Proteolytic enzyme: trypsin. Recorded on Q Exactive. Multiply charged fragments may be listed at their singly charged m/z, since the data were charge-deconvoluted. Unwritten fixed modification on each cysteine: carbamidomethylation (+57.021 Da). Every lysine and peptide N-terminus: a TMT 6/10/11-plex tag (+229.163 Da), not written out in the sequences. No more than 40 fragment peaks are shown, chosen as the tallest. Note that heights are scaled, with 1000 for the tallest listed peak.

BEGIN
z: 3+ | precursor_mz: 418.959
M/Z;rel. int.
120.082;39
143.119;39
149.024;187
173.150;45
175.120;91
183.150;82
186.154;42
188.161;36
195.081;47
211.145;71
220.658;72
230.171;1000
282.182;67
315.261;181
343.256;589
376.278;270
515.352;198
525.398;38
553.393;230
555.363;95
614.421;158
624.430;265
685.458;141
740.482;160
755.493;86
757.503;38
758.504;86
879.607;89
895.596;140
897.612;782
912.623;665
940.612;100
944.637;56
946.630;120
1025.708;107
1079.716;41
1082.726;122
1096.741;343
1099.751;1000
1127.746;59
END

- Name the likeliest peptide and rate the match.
  1) LPLAVRK - 95%

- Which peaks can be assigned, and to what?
  230.171 [cleaved tag], 912.623 [y6], 343.256 [b1], 376.278 [y1], 624.430 [b4], 553.393 [b3], 515.352 [y2-17], 315.261 [a1], 614.421 [y3-17], 685.458 [y4-17], 895.596 [y6-17], 879.607 [b6], 282.182 [int(PLA)], 525.398 [a3]

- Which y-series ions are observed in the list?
  y1 and y6.

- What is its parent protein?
  DUF3318 domain-containing protein (H16_A2822, Q0K7X1), residues 30 to 36.